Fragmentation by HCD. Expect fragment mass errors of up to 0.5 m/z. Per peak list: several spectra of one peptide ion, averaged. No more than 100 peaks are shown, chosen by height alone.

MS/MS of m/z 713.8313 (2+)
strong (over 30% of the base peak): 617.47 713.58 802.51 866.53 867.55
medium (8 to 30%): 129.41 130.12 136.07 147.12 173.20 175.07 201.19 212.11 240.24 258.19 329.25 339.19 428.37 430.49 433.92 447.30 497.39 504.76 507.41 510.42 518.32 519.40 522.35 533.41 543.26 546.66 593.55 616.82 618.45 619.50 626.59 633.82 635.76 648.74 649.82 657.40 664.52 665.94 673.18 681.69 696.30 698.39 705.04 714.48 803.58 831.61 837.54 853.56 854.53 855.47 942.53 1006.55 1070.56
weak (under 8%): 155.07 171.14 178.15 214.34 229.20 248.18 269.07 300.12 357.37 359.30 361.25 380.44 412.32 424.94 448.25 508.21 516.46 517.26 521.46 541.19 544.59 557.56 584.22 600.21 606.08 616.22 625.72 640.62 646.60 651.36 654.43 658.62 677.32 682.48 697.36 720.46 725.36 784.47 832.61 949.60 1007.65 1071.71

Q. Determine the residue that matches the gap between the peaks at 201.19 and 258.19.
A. Taking the difference yields 57.00, in agreement with glycine (G), residue mass 57.02.

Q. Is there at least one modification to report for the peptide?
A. Yes. Present: oxidation on M6 and oxidation on M12.

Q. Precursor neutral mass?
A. Taking the proton mass 1.00728 off the m/z and then multiplying by 2 gives 1425.648 Da.

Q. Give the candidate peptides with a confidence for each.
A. LSGVGM[Oxidation]PATSSM[Oxidation]EK
Estimated confidence: high, 99%

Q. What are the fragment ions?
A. y1-NH3 = 130.12 | y1 = 147.12 | a2 = 173.20 | b2 = 201.19 | b3-H2O = 240.24 | b3 = 258.19 | a4 = 329.25 | b4-H2O = 339.19 | b4 = 357.37 | y8²⁺ = 433.92 | y9²⁺ = 507.41 | y4 = 510.42 | a6 = 533.41 | b6-H2O = 543.26 | y13²⁺ = 657.40 | y6 = 698.39 | p-H2O²⁺ = 705.04 | a9 = 802.51 | y8 = 866.53 | y8 isotope = 867.55 | y10 = 1070.56 | y10 isotope = 1071.71

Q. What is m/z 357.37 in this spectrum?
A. Ion: b4. m/z: 357.37. Corresponds to the first 4 residues (LSGV), charge 1+.

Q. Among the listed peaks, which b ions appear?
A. b2, b3 and b4.

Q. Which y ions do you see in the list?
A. y1, y4, y6, y8, y9, y10 and y13.